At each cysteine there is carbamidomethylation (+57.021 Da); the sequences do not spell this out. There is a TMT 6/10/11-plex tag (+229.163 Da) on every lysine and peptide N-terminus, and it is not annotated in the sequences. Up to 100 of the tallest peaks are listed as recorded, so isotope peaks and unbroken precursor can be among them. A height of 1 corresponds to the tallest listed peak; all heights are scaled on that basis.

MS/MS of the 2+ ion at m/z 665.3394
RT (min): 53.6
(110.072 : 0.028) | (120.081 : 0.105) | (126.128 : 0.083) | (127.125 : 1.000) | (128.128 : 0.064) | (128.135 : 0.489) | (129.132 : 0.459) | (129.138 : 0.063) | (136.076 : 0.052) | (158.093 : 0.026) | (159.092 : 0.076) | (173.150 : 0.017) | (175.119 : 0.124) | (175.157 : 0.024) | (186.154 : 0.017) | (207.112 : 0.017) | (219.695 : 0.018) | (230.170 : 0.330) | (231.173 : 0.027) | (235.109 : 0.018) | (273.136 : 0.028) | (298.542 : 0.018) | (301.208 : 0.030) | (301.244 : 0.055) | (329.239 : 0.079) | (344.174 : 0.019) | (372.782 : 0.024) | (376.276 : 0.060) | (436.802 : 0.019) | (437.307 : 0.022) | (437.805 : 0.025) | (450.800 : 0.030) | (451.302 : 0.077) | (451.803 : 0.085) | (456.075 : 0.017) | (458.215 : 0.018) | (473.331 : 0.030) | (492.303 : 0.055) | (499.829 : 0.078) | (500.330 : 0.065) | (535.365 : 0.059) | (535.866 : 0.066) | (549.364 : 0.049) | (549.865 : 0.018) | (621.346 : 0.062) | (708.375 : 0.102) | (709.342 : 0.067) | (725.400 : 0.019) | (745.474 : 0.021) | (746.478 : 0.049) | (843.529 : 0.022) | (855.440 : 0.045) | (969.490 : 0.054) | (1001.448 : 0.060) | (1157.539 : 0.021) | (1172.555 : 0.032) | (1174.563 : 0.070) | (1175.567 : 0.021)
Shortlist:
1) VYESFNWR [99%]
Formula: C60[13C]4H89N14[15N]O16; Monoisotopic mass: 1328.6716 Da; Share of listed intensity explained: 75%; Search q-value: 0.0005; Measured neutral mass: 1328.664 Da; Order taken from the database: none
Peak identities: 127.125 -> reporter ion | 128.135 -> reporter ion | 129.132 -> reporter ion | 230.170 -> tag ion | 175.119 -> y1 | 120.081 -> imm. F | 708.375 -> b4 | 126.128 -> reporter ion | 329.239 -> b1 | 159.092 -> imm. W | 709.342 -> y5 | 128.128 -> reporter ion | 129.138 -> reporter ion | 621.346 -> b3 | 1001.448 -> y7 | 301.244 -> a1 | 492.303 -> b2 | 969.490 -> b6 | 136.076 -> imm. Y | 855.440 -> b5 | 231.173 -> tag ion isotope | 158.093 -> y1-17 | 344.174 -> y2-17 | 458.215 -> y3-17 | 235.109 -> int(SF) | 207.112 -> int(SF-28)

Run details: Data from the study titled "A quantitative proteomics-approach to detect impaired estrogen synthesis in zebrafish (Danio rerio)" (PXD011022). The sample was taken from Danio rerio. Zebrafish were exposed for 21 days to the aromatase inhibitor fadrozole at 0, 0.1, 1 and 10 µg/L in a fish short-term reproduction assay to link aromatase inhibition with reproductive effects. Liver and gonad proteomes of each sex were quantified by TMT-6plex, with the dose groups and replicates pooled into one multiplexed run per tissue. Tissue homogenized in urea/thiourea/CHAPS/TEAB; TCEP reduction, iodoacetamide alkylation, overnight trypsin digestion; TMT-6plex labelling and pooling; nanoLC gradient 5–95% acetonitrile, data-dependent acquisition on Q Exactive. Peptides were generated by digestion with trypsin. Spectra were acquired on Q Exactive.